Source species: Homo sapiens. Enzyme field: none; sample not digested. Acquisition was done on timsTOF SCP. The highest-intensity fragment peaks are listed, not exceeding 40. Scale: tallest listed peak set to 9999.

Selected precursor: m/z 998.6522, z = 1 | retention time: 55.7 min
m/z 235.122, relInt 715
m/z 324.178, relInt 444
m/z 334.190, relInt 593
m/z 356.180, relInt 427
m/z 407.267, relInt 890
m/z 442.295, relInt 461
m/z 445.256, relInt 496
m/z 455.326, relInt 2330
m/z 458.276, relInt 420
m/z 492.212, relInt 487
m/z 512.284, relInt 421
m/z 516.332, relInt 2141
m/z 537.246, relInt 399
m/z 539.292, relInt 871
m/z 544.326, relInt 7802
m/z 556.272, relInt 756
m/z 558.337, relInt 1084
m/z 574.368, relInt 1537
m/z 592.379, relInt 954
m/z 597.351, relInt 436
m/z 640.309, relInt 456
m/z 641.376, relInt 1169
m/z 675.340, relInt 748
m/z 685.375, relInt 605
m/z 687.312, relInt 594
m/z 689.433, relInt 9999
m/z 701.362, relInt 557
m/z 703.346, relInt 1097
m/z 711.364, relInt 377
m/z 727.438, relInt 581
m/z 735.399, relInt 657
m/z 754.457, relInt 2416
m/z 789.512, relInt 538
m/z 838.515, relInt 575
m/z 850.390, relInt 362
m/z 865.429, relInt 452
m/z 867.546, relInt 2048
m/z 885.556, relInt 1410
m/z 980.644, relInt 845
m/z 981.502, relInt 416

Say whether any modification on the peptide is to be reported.
No modifications to list.

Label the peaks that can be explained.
{"455.326": "y4", "592.379": "y5", "689.433": "y6", "885.556": "y8", "407.267": "b4", "544.326": "b5", "641.376": "b6", "754.457": "b7", "867.546": "b8", "516.332": "a5", "980.644": "precursor-H2O", "235.122": "internal PH", "334.190": "internal VPH", "445.256": "internal PHPI", "558.337": "internal PHPIL"}

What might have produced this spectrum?
LPVPHPILI
Certainty: confident
Other contenders: none found

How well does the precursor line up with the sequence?
Compared with the calculated m/z (998.6397), the error amounts to +12.5 ppm.

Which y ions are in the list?
y4, y5, y6 and y8.

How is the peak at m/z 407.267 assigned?
m/z 407.267 corresponds to b4, i.e. the first 4 residues (LPVP), charge 1+.

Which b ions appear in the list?
b4, b5, b6, b7 and b8.